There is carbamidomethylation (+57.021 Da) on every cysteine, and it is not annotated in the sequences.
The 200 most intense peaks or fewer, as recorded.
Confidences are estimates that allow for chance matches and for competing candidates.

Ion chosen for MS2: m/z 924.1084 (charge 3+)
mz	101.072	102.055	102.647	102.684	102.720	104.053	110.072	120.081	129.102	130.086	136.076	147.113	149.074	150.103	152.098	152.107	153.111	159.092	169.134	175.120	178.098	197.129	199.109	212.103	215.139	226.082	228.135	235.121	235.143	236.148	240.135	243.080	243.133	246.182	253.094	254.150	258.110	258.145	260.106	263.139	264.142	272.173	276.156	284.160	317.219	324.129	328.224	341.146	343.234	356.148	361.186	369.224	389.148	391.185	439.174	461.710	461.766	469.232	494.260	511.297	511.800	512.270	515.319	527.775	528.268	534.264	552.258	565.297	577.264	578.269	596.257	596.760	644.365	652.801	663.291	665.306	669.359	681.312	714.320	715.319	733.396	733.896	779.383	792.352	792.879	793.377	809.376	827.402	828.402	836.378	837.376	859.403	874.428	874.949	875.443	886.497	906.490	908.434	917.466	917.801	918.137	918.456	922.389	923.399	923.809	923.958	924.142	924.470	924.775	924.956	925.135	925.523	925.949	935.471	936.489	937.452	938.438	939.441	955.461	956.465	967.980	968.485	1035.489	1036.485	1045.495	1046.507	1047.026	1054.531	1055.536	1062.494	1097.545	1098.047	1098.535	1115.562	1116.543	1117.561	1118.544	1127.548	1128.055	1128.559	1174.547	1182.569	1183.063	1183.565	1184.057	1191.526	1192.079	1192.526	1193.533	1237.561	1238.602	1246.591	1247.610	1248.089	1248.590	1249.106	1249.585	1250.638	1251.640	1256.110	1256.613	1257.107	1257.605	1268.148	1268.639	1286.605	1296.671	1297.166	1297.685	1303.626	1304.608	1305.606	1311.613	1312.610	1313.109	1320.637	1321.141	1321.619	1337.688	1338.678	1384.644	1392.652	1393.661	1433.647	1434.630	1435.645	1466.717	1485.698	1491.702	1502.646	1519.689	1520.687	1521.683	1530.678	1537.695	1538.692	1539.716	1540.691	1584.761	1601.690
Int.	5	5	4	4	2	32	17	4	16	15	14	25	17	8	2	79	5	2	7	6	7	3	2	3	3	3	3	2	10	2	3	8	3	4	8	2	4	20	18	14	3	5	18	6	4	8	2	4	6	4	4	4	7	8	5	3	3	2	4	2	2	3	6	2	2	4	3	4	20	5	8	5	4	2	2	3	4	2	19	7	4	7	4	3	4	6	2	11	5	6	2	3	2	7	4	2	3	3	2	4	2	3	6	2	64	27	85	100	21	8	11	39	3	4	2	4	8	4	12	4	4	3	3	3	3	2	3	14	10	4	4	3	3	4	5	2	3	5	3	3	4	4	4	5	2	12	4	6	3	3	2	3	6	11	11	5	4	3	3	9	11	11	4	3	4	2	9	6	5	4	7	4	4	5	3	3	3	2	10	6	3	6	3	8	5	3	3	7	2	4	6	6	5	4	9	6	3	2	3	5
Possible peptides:
  MQEQYRPEEIESK[Crotonyl]VQLHWDEK (secure, 99%)
PTMs: crotonylation on K13 | Elemental formula: C122H184N32O40S | Monoisotopic mass: 2769.3068 Da | Error: -1.2 ppm | Explained intensity: 41% | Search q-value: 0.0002 | From protein: Leucine--tRNA ligase (leuS, Q8XBN8) | Organism: Escherichia coli
Fragment ions: 147.11 [y_1], 276.16 [y_2], 391.19 [y_3], 577.26 [y_4], 714.32 [y_5], 827.40 [y_6], 955.46 [y_7], 1054.53 [y_8], 527.78 [y_8^2], 1250.64 [y_9], 1337.69 [y_10], 669.36 [y_10^2], 1466.72 [y_11], 967.98 [y_15^2], 1127.55 [y_17^2], 1256.11 [y_19^2], 260.11 [b_2], 389.15 [b_3], 836.38 [b_6], 1191.53 [b_9], 596.26 [b_9^2], 1304.61 [b_10], 652.80 [b_10^2], 1433.65 [b_11], 1520.69 [b_12], 908.43 [b_14^2], 1097.55 [b_17^2], 1248.09 [b_19^2], 1312.61 [b_20^2], 129.10 [y_1-H2O], 130.09 [y_1-NH3], 258.15 [y_2-H2O], 937.45 [y_7-H2O], 938.44 [y_7-NH3], 469.23 [y_7-H2O^2], 1320.64 [y_10-NH3], 1118.54 [y_17-H2O^2], 1182.57 [y_18-H2O^2], 1247.61 [y_19-NH3^2], 1311.61 [y_20-NH3^2], 243.08 [b_2-NH3], 1286.61 [b_10-H2O], 1502.65 [b_12-H2O], 1303.63 [b_20-H2O^2], 215.14 [int EI-CO], 228.14 [int VQ], 243.13 [int EI], 258.11 [int QE], 284.16 [int SK[Crotonyl]], 356.15 [int PEE], 439.17 [int HWD], 512.27 [int ESK[Crotonyl]V], 552.26 [int LHWD], 101.07 [imm. Q], 102.06 [imm. E], 104.05 [imm. M], 110.07 [imm. H], 136.08 [imm. Y], 159.09 [imm. W], 578.27 [y_4 M+1], 596.76 [b_9^2 M+1], 715.32 [y_5 M+1], 828.40 [y_6 M+1], 837.38 [b_6 M+1], 939.44 [y_7-NH3 M+1], 956.47 [y_7 M+1], 968.49 [y_15^2 M+1], 1055.54 [y_8 M+1], 1098.05 [b_17^2 M+1], 1128.06 [y_17^2 M+1], 1128.56 [y_17^2 M+2], 1183.06 [y_18-H2O^2 M+1], 1183.57 [y_18-H2O^2 M+2], 1184.06 [y_18-H2O^2 M+3], 1192.53 [b_9 M+1], 1193.53 [b_9 M+2], 1248.59 [b_19^2 M+1], 1251.64 [y_9 M+1], 1256.61 [y_19^2 M+1], 1257.11 [y_19^2 M+2], 1257.61 [y_19^2 M+3], 1305.61 [b_10 M+1], 1313.11 [b_20^2 M+1], 1521.68 [b_12 M+1]

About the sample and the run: The sample under study is from Escherichia coli. Enzyme used for proteolysis: trypsin. Recorded with HCD fragmentation (instrument: Q Exactive).